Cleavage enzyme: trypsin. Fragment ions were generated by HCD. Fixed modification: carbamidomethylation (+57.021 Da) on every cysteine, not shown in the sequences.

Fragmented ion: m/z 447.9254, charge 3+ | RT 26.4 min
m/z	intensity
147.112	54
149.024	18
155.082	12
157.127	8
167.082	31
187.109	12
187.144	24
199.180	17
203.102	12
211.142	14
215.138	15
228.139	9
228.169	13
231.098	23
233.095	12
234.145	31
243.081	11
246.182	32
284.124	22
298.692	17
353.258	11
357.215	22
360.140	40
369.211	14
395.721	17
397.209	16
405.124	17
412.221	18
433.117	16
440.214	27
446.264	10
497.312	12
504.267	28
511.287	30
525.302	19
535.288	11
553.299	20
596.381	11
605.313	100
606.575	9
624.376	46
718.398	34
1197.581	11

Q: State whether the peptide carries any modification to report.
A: Negative.

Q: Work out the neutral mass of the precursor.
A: (m/z − 1.00728) × 3 = 1340.754 Da.

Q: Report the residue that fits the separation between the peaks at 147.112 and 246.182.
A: The two peaks differ by 99.070; this matches valine (V), residue mass 99.068.

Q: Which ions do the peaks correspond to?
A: y1 (147.112), int(GP) (155.082), int(IT-CO) (187.144), int(TE-CO) (203.102), b2-NH3 (211.142), int(IT) (215.138), b2 (228.169), int(TE) (231.098), y2 (246.182), int(GPE) (284.124), y3-H2O (357.215), int(TEE) (360.140), int(GPEI) (397.209), int(KGPE) (412.221), y4 (504.267), b5 (511.287), y5 (605.313), b6 (624.376), y6 (718.398)

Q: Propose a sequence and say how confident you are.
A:
#1 VKGPEIITEEVK - almost certain